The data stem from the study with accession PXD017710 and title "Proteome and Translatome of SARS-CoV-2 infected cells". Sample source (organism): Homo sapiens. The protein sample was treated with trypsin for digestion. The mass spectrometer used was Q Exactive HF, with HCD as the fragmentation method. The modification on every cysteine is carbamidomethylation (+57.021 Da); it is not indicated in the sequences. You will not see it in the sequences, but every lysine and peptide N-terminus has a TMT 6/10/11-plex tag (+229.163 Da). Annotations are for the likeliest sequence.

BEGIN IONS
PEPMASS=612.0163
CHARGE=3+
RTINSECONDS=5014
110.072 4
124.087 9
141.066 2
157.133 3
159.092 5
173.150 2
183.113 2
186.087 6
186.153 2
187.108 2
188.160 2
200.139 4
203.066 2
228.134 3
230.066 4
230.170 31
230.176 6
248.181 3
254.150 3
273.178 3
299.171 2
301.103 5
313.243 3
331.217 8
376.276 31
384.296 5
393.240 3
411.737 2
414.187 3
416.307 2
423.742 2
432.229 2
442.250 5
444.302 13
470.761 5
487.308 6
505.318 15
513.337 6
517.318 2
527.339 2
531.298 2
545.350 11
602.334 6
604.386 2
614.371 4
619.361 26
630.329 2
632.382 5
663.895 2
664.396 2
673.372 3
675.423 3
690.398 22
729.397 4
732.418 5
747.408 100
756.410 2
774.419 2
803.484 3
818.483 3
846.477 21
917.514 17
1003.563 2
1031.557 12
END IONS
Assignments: 376.276 is y1, 505.318 is y2, 619.361 is y3, 690.398 is y4, 803.484 is y5, 331.217 is b1, 444.302 is b2, 545.350 is b3, 632.382 is b4, 747.408 is b5, 846.477 is b6, 917.514 is b7, 1031.557 is b8, 487.308 is y2-H2O, 602.334 is y3-NH3, 673.372 is y4-NH3, 393.240 is y5-H2O++, 527.339 is b3-H2O, 614.371 is b4-H2O, 729.397 is b5-H2O, 416.307 is a2, 604.386 is a4, 818.483 is a6, 1003.563 is a8, 186.087 is internal AN, 200.139 is internal NL-CO, 203.066 is internal SD, 228.134 is internal NL, 299.171 is internal ANL, 230.170 is tag ion
Shortlist:
  TLTSDVANLANEK | 0.99
Chemical formula: C73[13C]8H138N18[15N]2O27 | Calculated monoisotopic mass: 1833.0249 Da | Explained intensity: 78% | Bonds covered: 12 of 12 | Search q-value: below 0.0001 | Organism: Homo sapiens | Neutral mass: 1833.027 Da